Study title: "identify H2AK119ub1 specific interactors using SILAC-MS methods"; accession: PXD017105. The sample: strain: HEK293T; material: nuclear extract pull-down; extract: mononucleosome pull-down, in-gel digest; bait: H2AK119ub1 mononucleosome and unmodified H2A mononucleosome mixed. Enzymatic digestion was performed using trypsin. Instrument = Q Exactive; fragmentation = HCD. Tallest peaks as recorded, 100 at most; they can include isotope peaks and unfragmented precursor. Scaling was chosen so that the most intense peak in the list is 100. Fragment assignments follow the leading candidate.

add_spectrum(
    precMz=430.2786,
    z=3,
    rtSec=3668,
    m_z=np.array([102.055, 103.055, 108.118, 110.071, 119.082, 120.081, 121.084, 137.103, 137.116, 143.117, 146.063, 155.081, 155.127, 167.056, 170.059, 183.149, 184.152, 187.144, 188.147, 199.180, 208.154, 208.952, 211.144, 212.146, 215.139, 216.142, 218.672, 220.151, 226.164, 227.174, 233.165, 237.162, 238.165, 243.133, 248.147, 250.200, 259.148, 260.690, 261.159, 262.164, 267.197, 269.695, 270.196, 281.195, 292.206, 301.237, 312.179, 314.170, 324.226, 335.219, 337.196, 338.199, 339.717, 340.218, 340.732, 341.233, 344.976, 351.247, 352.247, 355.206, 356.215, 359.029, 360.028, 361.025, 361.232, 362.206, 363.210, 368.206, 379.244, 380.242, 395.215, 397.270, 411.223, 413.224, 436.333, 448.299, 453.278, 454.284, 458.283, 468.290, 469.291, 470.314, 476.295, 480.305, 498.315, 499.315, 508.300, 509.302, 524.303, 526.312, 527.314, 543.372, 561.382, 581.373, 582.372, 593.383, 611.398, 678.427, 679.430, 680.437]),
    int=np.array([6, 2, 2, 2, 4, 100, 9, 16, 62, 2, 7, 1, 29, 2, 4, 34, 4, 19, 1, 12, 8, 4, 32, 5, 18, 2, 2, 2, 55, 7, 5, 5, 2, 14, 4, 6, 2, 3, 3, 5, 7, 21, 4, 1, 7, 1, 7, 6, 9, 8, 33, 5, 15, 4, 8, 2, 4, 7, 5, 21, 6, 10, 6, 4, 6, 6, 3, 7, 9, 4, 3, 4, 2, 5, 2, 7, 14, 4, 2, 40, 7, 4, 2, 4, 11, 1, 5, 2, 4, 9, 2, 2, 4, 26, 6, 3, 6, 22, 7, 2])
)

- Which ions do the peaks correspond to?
  imm(E) 102.055, imm(F) 120.081, imm(F) iso1 121.084, y1-H2O 137.116, y1 155.127, internal PL-CO 183.149, internal PL-CO iso1 184.152, internal TL-CO 187.144, internal TL-CO iso1 188.147, internal LI-CO 199.180, y2-H2O 208.154, internal PL 211.144, internal PL iso1 212.146, internal TL 215.139, internal TL iso1 216.142, y2 226.164, internal LI 227.174, internal LF-CO 233.165, internal K[Label:13C(6)15N(2)]T 238.165, internal IE 243.133, b2 250.200, internal LF 261.159, internal IEA 314.170, internal PLI 324.226, y3-H2O 337.196, y3-H2O iso1 338.199, y6²⁺ 339.717, y6²⁺ iso1 340.218, b3 351.247, y3 355.206, internal LIE 356.215, internal TLF 362.206, y4 468.290, y4 iso1 469.291, internal K[Label:13C(6)15N(2)]TLF 498.315, internal K[Label:13C(6)15N(2)]TLF iso1 499.315, internal PLIEA 524.303, y5 581.373, y5 iso1 582.372, b5-H2O 593.383, b5 611.398, y6 678.427, y6 iso1 679.430, y6 iso2 680.437

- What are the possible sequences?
  IK[Label:13C(6)15N(2)]TLFPLIEAK[Label:13C(6)15N(2)]
Confidence: very strong, 99%
Next best: none found

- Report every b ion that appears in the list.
  b2, b3 and b5.

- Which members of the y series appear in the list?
  y1, y2, y3, y4, y5 and y6.

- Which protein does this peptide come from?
  X-ray repair cross-complementing protein 5 (XRCC5, P13010), residues 533 to 543.

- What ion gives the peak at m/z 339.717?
  Peak m/z 339.717 -> y6²⁺: the last 6 residues (PLIEAK), charge 2+.